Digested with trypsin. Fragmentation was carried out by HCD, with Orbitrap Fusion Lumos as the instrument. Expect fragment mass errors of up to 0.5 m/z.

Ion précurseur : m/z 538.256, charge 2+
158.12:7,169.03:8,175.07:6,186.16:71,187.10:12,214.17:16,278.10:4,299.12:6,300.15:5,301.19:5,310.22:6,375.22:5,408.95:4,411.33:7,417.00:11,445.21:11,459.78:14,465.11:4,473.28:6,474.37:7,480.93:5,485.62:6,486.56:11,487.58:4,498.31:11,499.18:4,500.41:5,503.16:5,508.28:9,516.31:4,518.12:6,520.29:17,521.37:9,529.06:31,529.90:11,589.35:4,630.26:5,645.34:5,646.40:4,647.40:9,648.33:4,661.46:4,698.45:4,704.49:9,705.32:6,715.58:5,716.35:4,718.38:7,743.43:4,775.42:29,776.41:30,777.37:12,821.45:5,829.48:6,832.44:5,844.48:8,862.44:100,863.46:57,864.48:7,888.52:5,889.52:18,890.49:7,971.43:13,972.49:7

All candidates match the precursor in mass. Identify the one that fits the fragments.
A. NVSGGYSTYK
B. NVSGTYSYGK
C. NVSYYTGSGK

Choice A, NVSGGYSTYK. b and y ions with a match: 10 for A, 6 for B and 5 for C.

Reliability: almost certain
Annotation:
m/z 186.16: a2
m/z 214.17: b2
m/z 301.19: b3
m/z 310.22: y2
m/z 411.33: y3
m/z 498.31: y4
m/z 499.18: y4 M+1
m/z 529.06: parent-H2O++
m/z 647.40: b7-H2O
m/z 661.46: y5
m/z 718.38: y6
m/z 775.42: y7
m/z 844.48: y8-H2O
m/z 862.44: y8
m/z 863.46: y8 M+1